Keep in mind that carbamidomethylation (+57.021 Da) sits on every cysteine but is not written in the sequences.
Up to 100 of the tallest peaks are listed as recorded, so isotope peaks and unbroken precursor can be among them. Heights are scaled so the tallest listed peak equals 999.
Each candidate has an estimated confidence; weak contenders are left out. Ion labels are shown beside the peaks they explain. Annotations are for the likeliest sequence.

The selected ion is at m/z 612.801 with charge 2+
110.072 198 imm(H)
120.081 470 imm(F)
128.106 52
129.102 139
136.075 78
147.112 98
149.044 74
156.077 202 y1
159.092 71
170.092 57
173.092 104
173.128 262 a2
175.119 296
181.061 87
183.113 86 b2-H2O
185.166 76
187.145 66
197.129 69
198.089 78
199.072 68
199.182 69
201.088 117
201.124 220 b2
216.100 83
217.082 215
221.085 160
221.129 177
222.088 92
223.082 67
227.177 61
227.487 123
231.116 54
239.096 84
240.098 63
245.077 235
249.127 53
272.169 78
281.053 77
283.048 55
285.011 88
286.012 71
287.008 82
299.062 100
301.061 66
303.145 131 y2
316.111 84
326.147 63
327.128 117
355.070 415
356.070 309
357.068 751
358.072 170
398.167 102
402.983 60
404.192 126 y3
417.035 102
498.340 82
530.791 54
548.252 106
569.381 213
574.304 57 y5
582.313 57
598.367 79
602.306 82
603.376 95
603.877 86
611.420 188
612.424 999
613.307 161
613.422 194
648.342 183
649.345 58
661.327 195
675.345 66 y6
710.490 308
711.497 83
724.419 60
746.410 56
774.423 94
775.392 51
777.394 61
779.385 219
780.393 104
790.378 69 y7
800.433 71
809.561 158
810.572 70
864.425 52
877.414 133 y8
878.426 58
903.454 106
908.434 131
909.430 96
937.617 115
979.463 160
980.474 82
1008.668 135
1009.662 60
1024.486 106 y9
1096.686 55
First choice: VTFSDTGITFH
Estimated confidence: 0.98
Modifications: none
Share of listed intensity explained: 16%
From protein: Junctional adhesion molecule A (F11R, Q9XT56)
Residues: 86-96
Protein's organism: Bos taurus
Termini: one end was not made by the enzyme
Stretches of unproven order: V1-T2, G7-I8

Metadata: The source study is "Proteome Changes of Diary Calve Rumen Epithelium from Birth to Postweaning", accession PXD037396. In terms of species, the sample is from Bos taurus. Conditions of this sample: strain: Holstein; material: rumen epithelium. Protein cleavage by trypsin. Instrument: Q Exactive HF (fragmentation by HCD).